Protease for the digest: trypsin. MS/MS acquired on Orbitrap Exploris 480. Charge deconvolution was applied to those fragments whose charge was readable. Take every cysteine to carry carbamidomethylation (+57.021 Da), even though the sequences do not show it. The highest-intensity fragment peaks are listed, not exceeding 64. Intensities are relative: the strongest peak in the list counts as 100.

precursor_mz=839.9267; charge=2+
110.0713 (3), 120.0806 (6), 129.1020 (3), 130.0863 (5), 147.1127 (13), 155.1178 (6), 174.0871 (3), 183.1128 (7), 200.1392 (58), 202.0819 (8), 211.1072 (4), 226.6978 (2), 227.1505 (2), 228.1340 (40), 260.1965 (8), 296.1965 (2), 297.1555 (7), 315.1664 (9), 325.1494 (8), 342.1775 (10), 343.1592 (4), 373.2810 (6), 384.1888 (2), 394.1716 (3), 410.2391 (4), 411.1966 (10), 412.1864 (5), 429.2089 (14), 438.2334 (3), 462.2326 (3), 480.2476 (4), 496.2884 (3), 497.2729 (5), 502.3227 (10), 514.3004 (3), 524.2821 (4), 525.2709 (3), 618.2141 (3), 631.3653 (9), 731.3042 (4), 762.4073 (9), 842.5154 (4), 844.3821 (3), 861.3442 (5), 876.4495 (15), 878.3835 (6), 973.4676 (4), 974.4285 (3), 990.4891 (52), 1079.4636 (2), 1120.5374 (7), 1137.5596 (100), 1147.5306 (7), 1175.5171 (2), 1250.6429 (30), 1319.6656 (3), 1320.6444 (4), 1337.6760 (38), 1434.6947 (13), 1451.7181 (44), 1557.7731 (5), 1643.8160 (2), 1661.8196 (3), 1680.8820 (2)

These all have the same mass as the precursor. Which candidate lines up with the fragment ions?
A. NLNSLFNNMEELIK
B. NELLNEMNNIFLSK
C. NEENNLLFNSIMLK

NLNSLFNNMEELIK, listed as A.

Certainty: 0.99
Identified fragments: 120.0806: imm F | 129.1020: y1-H2O | 130.0863: y1-NH3 | 147.1127: y1 | 174.0871: internal NS-CO | 200.1392: a2 | 202.0819: internal NS | 211.1072: b2-NH3 | 228.1340: b2 | 260.1965: y2 | 297.1555: internal LNS-H2O | 315.1664: internal LNS | 325.1494: b3-NH3 | 342.1775: b3 | 373.2810: y3 | 411.1966: b4-H2O | 412.1864: b4-NH3 | 429.2089: b4 | 462.2326: internal NSLF | 502.3227: y4 | 524.2821: b5-H2O | 525.2709: b5-NH3 | 631.3653: y5 | 762.4073: y6 | 876.4495: y7 | 973.4676: y8-NH3 | 990.4891: y8 | 1120.5374: y9-NH3 | 1137.5596: y9 | 1250.6429: y10 | 1319.6656: y11-H2O | 1320.6444: y11-NH3 | 1337.6760: y11 | 1434.6947: y12-NH3 | 1451.7181: y12